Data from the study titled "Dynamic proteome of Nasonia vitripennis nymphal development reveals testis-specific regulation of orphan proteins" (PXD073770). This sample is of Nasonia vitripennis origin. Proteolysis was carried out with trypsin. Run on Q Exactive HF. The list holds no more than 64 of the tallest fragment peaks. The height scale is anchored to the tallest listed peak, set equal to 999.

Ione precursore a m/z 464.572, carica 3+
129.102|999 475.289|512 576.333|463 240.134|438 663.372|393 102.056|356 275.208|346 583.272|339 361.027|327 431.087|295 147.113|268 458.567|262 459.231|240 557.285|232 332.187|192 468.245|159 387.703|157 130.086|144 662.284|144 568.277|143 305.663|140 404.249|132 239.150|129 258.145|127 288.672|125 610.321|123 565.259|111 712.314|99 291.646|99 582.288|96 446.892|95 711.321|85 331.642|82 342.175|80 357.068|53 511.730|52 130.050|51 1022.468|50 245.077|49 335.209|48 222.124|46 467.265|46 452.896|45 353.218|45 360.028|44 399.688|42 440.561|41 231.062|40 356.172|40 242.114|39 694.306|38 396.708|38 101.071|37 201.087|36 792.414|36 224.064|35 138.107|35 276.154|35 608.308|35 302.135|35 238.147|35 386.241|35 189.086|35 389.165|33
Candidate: QKIDDESTAEKK, probability 99%
Matched intensity: 74%
Backbone bonds with an ion: 9 of 11
Protein: Enolase-phosphatase E1 (A0A7M7Q3N3)
Position in protein: 264-275
Order not shown by the fragments: Q1-K2
Ions assigned: 147.113 is y1+ | 275.208 is y2+ | 138.107 is y2++ | 404.249 is y3+ | 475.289 is y4+ | 238.147 is y4++ | 576.333 is y5+ | 288.672 is y5++ | 663.372 is y6+ | 332.187 is y6++ | 792.414 is y7+ | 396.708 is y7++ | 1022.468 is y9+ | 511.730 is y9++ | 568.277 is y10++ | 129.102 is y1-H2O+ | 130.086 is y1-NH3+ | 386.241 is y3-H2O+ | 387.703 is y7-H2O++ | 239.150 is b2-H2O+ | 240.134 is b2-NH3+ | 353.218 is b3-NH3+ | 467.265 is b4-H2O+ | 468.245 is b4-NH3+ | 582.288 is b5-H2O+ | 583.272 is b5-NH3+ | 291.646 is b5-H2O++ | 711.321 is b6-H2O+ | 712.314 is b6-NH3+ | 356.172 is b6-H2O++ | 399.688 is b7-H2O++ | 101.071 is a1+ | 458.567 is precursor-H2O+++ | 189.086 is internal-ST | 201.087 is internal-AE | 231.062 is internal-DD | 245.077 is internal-DE | 258.145 is internal-EK | 302.135 is internal-TAE | 389.165 is internal-ESTA | 102.056 is Imm-E